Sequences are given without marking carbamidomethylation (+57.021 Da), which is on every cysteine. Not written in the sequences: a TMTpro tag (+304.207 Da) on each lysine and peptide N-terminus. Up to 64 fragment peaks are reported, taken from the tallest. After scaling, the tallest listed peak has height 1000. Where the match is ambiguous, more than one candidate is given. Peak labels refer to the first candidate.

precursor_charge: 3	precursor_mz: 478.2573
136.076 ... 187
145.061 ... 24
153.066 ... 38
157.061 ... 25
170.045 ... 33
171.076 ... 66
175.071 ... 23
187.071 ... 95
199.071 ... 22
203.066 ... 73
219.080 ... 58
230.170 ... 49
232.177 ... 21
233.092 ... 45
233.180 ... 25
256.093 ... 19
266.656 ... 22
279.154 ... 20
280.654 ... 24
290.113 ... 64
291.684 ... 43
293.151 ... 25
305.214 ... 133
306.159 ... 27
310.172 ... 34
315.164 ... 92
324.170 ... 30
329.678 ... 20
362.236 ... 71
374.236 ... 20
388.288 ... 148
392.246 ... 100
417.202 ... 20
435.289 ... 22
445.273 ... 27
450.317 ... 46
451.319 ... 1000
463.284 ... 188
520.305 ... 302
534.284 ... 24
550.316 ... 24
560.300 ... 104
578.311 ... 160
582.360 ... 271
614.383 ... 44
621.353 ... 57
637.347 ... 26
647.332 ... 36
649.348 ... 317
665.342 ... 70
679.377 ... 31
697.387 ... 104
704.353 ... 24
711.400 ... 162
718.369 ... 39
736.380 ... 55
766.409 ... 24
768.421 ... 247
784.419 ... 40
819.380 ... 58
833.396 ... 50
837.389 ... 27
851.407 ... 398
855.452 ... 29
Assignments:
451.319  y1 +K
582.360  y2 +M
291.684  y2^2
697.387  y3 +D
784.419  y4 +S
392.246  b1 +S
463.284  b2 +A
520.305  b3 +G
649.348  b4 +E
736.380  b5 +S
851.407  b6 +D
679.377  y3-18
766.409  y4-18
445.273  b2-18
718.369  b5-18
833.396  b6-18
435.289  a2
621.353  a4
175.071  int SD-28
187.071  int GE
203.066  int SD
305.214  tag ion
Potential peptides:
#1 SAGESDMK (prob. 0.99)
From protein: Very long chain fatty acid elongase 5 (Elovl5, Q8BHI7)
Protein's organism: Mus musculus
Stretches of unproven order: none

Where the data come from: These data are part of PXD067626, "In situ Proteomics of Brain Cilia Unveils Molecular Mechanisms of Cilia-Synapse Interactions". Sample: Mus musculus. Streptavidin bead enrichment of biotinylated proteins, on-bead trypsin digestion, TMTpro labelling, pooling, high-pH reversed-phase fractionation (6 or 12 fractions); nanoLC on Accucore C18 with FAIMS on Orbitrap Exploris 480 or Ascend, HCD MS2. enzyme=trypsin. Fragmentation was carried out by HCD.